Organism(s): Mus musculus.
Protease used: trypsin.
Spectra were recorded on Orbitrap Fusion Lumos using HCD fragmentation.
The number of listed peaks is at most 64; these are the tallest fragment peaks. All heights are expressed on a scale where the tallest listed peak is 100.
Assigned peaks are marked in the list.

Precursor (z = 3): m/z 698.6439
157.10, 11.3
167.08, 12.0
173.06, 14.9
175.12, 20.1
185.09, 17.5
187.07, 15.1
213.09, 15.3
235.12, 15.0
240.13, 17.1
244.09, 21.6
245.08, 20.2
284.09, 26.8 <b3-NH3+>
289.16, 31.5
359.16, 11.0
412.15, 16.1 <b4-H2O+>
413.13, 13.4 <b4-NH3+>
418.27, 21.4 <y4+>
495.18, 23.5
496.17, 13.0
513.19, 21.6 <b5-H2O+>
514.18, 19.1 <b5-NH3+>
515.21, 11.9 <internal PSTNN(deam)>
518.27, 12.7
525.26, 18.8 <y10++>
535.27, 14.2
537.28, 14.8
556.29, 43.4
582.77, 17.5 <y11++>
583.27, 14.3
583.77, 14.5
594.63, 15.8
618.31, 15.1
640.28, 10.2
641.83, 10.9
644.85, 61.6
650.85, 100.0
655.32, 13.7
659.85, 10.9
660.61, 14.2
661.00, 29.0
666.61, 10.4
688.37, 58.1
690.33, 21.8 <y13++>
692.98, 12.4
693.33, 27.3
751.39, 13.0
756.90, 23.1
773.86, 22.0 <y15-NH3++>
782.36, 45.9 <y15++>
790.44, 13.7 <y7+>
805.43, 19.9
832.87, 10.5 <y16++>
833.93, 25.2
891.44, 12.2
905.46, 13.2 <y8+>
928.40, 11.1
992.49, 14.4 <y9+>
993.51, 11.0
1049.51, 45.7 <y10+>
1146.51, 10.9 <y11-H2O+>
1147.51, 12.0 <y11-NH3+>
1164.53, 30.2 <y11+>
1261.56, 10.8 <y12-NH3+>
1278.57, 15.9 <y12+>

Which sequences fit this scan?
QGDETPSTNN(deam)GSDDEKTGLK
Match confidence: confident

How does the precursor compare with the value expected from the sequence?
Expected m/z 698.6417; deviation +3.2 ppm.

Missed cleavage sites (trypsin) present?
1 missed, following K16.

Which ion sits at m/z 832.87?
The identity of the m/z 832.87 peak is y16++: the last 16 residues (TPSTNNGSDDEKTGLK), charge 2+.